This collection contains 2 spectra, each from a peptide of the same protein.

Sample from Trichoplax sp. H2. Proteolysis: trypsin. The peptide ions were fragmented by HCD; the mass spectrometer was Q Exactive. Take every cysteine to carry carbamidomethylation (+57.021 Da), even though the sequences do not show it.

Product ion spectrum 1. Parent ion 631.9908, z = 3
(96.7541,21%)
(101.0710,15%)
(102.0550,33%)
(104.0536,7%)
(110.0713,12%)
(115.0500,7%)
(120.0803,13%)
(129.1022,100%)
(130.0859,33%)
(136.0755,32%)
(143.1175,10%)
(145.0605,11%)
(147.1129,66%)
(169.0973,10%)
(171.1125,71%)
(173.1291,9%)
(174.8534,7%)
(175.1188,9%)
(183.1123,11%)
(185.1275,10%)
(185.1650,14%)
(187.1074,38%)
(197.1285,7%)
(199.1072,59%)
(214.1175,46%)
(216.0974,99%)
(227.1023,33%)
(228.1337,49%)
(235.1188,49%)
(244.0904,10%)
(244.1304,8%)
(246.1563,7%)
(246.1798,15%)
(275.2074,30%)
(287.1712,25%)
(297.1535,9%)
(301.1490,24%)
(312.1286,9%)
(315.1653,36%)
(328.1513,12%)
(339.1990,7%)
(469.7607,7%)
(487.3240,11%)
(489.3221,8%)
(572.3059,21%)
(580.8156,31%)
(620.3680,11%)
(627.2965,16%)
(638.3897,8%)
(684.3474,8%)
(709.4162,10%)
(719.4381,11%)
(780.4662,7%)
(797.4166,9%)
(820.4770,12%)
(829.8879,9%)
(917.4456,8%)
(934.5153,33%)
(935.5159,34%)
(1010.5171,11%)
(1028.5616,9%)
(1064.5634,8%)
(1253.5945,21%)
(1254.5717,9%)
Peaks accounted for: y1+ +K = 147.1129; y2+ +K = 275.2074; y5+ +TYV = 638.3897; y6+ +A = 709.4162; y7+ +A = 780.4662; y9+ +DD = 1010.5171; y11+ +NE = 1253.5945; y11++ = 627.2965; y15++ = 797.4166; b2+ +GG = 115.0500; b3+ +V = 214.1175; b4+ +S = 301.1490; y1-H2O+ = 129.1022; y1-NH3+ = 130.0859; y5-H2O+ = 620.3680; int(SGA) = 216.0974; int(GAV) = 228.1337; int(GVS) = 244.1304; int(VSGA) = 315.1653; E immonium = 102.0550; Y immonium = 136.0755
Likeliest peptide: GGVSGAVINEDDAATYVKK
Reliability: high

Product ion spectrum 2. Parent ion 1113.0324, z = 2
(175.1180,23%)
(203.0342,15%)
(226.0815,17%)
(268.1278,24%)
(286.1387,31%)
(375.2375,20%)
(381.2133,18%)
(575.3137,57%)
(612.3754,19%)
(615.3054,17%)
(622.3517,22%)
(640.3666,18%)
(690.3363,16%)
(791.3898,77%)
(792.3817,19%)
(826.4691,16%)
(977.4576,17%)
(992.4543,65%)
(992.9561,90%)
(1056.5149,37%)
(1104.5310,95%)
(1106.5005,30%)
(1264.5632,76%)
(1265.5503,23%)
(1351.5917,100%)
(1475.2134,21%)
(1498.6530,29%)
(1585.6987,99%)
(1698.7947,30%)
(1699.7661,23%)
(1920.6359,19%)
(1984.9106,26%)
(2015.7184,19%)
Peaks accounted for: y1+ +R = 175.1180; y3+ +SL = 375.2375; y5+ +AE = 575.3137; y6+ +D = 690.3363; y7+ +T = 791.3898; y9+ +AD = 977.4576; y10+ +E = 1106.5005; y12+ +GT = 1264.5632; y13+ +S = 1351.5917; y14+ +F = 1498.6530; y15+ +S = 1585.6987; y16+ +I = 1698.7947; y19++ +PST = 992.4543; y20++ +K = 1056.5149; b6+ = 640.3666; b6-H2O+ = 622.3517; a6+ = 612.3754; precursor-NH3++ = 1104.5310; int(PST-H2O) = 268.1278; int(PST) = 286.1387; y19++ isotope = 992.9561
Likeliest peptide: [+42.0106]-AKPSTISFSGTEADTDAESLR
Reliability: high

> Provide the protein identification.
cAMP-dependent protein kinase regulatory subunit (TRIADDRAFT_37279, B3RMG4, Trichoplax adhaerens).

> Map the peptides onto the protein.
AKPSTISFSGTEADTDAESLR (2-22), GGVSGAVINEDDAATYVKK (99-117).

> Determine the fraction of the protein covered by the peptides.
40 of 382 residues; coverage 10%.